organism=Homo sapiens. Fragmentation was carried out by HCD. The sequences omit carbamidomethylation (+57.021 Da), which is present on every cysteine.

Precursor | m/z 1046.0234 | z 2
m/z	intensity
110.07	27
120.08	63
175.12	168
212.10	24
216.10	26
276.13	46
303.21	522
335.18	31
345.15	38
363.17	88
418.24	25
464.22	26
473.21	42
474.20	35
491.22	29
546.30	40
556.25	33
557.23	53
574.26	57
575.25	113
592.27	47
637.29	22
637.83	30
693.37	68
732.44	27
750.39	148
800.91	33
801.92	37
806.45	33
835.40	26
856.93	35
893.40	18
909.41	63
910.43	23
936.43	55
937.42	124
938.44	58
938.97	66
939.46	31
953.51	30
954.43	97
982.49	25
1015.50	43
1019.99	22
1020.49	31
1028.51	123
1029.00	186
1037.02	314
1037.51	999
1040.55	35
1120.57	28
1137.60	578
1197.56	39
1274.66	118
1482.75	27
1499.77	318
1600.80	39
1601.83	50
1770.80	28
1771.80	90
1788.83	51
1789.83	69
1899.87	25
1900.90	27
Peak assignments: y1 at 175.12, y2 at 303.21, y3 at 418.24, y4 at 546.30, y5 at 693.37, y6 at 806.45, y7 at 953.51, y8 at 1040.55, y9 at 1137.60, y10 at 1274.66, y10^2+ at 637.83, y12 at 1499.77, y12^2+ at 750.39, y13^2+ at 800.91, b2 at 216.10, b3 at 363.17, b4 at 491.22, b5 at 592.27, b8 at 954.43, b15 at 1788.83, y9-NH3 at 1120.57, y12-NH3 at 1482.75, b3-H2O at 345.15, b4-H2O at 473.21, b4-NH3 at 474.20, b5-H2O at 574.26, b5-NH3 at 575.25, b8-H2O at 936.43, b8-NH3 at 937.42, b15-NH3 at 1771.80, prec-H2O^2+ at 1037.02, prec-NH3^2+ at 1037.51, internal FQ at 276.13, internal TPQH at 464.22, H immonium at 110.07, F immonium at 120.08, b15 iso1 at 1789.83
Leading candidate: QSFQTPQHPSFLFQDKR, probability 0.99
Molecular formula: C95H139N27O27
Explained intensity: 80%
Organism: Homo sapiens
Residues whose order the peaks leave open: Q1-S2, P6-Q7